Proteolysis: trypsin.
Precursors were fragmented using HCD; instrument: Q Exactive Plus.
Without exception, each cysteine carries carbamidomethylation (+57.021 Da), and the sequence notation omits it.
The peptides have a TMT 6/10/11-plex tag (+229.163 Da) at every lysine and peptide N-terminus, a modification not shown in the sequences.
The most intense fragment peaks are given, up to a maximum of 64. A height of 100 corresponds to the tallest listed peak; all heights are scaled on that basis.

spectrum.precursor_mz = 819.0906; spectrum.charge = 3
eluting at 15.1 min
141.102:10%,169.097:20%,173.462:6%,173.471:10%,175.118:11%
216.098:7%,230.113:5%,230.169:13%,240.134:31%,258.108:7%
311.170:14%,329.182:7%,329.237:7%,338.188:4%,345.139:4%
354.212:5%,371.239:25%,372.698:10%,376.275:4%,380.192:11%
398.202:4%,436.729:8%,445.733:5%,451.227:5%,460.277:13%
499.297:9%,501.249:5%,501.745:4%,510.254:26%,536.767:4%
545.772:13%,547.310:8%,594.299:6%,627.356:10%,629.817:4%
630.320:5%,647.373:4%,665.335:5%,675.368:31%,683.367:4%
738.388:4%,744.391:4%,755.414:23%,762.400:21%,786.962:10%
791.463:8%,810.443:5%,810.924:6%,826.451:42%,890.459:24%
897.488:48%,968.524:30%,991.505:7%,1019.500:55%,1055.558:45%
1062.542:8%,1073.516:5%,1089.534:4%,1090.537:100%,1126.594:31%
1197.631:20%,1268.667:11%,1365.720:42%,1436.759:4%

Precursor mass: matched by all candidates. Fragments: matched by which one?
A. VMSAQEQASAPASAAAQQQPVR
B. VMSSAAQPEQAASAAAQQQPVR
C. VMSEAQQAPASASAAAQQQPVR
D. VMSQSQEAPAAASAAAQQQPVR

Option D: VMSQSQEAPAAASAAAQQQPVR.

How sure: 0.99
Peaks accounted for: {"141.102": "internal AP-CO", "169.097": "internal AP", "175.118": "y1", "216.098": "internal SQ", "230.113": "internal AAS", "230.169": "tag ion", "240.134": "internal APA", "258.108": "internal QE", "311.170": "internal APAA", "329.237": "b1", "345.139": "internal SQE", "354.212": "y3-NH3", "371.239": "y3", "398.202": "internal PAAAS", "460.277": "b2", "499.297": "y4", "547.310": "b3", "627.356": "y5", "647.373": "a4", "675.368": "b4", "683.367": "y14(2+)", "738.388": "y6-NH3", "744.391": "b5-H2O", "755.414": "y6", "762.400": "b5", "826.451": "y7", "890.459": "b6", "897.488": "y8", "968.524": "y9", "991.505": "a7", "1019.500": "b7", "1055.558": "y10", "1062.542": "a8", "1073.516": "b8-NH3", "1090.537": "b8", "1126.594": "y11", "1197.631": "y12", "1268.667": "y13", "1365.720": "y14", "1436.759": "y15"}